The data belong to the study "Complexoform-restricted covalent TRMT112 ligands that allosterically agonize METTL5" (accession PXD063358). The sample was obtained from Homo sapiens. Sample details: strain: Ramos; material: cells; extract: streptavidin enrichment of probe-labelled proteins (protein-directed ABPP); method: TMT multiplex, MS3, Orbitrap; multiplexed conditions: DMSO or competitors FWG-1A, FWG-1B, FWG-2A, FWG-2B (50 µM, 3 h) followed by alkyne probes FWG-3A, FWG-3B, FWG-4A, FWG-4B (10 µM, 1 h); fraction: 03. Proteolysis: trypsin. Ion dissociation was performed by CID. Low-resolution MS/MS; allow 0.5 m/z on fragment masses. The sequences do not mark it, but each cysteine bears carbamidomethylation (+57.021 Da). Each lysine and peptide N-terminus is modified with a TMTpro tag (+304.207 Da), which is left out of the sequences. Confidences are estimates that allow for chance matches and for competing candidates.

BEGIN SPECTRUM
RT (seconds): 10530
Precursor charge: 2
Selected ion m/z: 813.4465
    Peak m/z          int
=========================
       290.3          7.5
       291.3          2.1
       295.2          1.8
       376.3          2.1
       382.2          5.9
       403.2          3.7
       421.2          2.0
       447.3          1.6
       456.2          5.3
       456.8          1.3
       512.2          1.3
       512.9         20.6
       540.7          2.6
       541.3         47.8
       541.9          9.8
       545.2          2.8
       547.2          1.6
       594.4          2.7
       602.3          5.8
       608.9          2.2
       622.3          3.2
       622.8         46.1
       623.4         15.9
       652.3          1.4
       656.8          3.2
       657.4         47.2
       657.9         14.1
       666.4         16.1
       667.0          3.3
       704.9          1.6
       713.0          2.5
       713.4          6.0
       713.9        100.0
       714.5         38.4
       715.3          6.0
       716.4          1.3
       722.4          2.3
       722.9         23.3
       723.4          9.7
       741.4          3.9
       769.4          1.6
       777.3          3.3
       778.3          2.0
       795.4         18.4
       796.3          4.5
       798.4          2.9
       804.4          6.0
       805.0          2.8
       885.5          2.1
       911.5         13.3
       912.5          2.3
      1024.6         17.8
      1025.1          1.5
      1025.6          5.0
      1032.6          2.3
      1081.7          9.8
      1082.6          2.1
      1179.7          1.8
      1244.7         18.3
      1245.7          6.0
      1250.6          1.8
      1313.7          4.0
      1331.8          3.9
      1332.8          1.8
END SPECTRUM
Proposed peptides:
* AAFFGLLGYSLY (almost certain, 99%)
Mods: only the fixed ones | Monoisotopic mass: 1624.8826 Da | Explained intensity: 21% | Bonds covered: 10 of 11 | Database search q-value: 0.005 | Measured neutral mass: 1624.878 Da | Termini: one end was not made by the enzyme
Fragment matches:
295.2,y2
382.2,y3
545.2,y4
602.3,y5
885.5,y8
1032.6,y9
376.3,b1
447.3,b2
594.4,b3
741.4,b4
798.4,b5
911.5,b6
1024.6,b7
1081.7,b8
1244.7,b9
1331.8,b10
723.4,b4-H2O
1313.7,b10-H2O
713.4,a4
912.5,b6 iso1
1082.6,b8 iso1
1245.7,b9 iso1
1332.8,b10 iso1